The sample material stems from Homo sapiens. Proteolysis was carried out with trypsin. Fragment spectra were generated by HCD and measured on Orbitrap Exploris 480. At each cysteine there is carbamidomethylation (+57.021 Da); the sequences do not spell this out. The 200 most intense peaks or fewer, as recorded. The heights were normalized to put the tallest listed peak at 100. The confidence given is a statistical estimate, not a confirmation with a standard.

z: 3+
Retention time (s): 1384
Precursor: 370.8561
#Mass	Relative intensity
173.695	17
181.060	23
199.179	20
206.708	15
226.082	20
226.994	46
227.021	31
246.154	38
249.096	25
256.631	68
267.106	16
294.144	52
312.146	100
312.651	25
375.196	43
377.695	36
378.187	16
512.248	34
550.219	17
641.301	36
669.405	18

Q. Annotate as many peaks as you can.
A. 246.154 -> y2+ +AR, 375.196 -> y3+ +E, 512.248 -> y4+ +H, 256.631 -> y4++, 641.301 -> y5+ +E, 377.695 -> y6++ +L, 312.146 -> y5-H2O++, 226.082 -> b2-H2O+, 249.096 -> int. EH-H2O, 267.106 -> int. EH

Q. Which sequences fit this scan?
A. ENLLEHEAR (prob. 99%)

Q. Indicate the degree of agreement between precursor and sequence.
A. The error is -0.1 ppm relative to the theoretical m/z of 370.8561.

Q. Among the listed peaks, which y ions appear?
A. y2, y3, y4, y5 and y6.

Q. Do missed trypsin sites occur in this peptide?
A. Missed cleavages: none.

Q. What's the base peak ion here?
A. m/z 312.146 corresponds to y5-H2O++, i.e. the last 5 residues (EHEAR), charge 2+ after loss of water.